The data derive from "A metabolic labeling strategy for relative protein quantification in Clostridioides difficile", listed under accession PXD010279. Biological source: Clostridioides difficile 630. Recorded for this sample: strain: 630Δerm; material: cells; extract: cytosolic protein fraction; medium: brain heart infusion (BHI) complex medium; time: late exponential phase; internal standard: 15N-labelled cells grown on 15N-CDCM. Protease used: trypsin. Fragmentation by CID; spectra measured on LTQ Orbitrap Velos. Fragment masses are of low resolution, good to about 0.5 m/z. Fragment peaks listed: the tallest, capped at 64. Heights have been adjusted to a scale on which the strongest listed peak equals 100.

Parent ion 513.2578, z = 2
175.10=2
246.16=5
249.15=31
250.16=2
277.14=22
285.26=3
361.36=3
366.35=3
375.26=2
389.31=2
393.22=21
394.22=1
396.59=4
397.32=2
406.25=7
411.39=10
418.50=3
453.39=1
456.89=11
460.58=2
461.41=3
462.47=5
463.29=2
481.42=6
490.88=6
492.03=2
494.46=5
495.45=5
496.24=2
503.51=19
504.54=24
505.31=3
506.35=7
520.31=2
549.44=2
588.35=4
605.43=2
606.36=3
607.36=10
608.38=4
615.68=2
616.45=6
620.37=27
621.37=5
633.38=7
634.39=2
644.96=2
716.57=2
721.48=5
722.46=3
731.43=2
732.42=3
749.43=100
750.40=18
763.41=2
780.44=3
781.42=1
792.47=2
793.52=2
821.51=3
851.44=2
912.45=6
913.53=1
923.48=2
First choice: LYENIM(ox)AR 99%
Modifications: oxidation on M6
Monoisotopic mass: 1024.5012 Da
Precursor error: -0.1 ppm
From protein: Tagatose-6-phosphate kinase (fruK, Q185E1)
Protein's organism: Clostridioides difficile
Observed mass: 1024.501 Da
Order taken from the database: none
Assignments:
y2: 246.16
y3: 393.22
y4: 506.35
y5: 620.37
y6: 749.43
y7: 912.45
y7++: 456.89
b2: 277.14
b3: 406.25
b4: 520.31
b5: 633.38
b6: 780.44
b7: 851.44
y6-H2O: 731.43
y6-NH3: 732.42
b6-NH3: 763.41
a2: 249.15
precursor-H2O++: 504.54
y3 isotope: 394.22
y5 isotope: 621.37
b5 isotope: 634.39
y6 isotope: 750.40
b6 isotope: 781.42
y7 isotope: 913.53